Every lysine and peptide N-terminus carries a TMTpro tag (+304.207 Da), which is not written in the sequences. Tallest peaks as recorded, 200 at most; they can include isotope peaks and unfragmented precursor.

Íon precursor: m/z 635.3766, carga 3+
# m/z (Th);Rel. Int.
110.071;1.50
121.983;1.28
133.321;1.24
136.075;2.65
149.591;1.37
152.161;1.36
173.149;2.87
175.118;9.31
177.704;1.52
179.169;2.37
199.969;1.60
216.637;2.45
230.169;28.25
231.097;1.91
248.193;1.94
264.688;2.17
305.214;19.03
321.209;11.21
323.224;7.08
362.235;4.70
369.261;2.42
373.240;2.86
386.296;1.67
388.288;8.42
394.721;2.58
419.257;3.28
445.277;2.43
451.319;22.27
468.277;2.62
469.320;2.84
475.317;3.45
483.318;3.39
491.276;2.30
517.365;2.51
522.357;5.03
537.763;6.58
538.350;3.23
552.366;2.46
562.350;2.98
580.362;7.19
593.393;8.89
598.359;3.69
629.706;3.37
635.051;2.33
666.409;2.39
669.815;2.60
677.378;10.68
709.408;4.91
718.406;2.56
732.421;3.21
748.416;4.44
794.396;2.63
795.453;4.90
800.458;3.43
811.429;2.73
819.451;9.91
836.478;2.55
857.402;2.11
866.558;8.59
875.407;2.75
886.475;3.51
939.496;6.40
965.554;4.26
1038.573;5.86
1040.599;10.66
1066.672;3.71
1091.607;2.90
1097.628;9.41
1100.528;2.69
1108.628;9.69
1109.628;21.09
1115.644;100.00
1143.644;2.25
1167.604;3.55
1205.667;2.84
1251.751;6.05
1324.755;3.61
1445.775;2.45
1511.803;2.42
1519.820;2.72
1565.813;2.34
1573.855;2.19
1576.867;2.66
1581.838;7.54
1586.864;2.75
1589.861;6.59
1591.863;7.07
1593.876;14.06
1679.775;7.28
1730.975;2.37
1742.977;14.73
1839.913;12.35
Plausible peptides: {"KEVTEEEK": "90%"}
Modified residues: only the fixed ones; Formula: C65[13C]21H145N13[15N]6O27; Calculated mass: 1903.1084 Da; Backbone bonds with an ion: 7 of 7; From protein: Histone deacetylase 1 (Hdac1, O09106); Position in protein: 457-464; Organism: Mus musculus; Measured neutral mass: 1903.108 Da
Ions assigned: y1+ 451.319 | tag ion 305.214 | b2+ 866.558 | y2+ 580.362 | y5+ 939.496 | y3+ 709.408 | b4+ 1066.672 | b5++ 598.359 | b6+ 1324.755 | y7+ 1167.604 | b3++ 483.318 | p-NH3+++ 629.706 | y2-H2O+ 562.350 | b1++ 369.261

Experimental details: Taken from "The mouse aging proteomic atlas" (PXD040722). Sample source (organism): Mus musculus. Proteolysis was carried out with trypsin. MS/MS acquired on Orbitrap Fusion Lumos.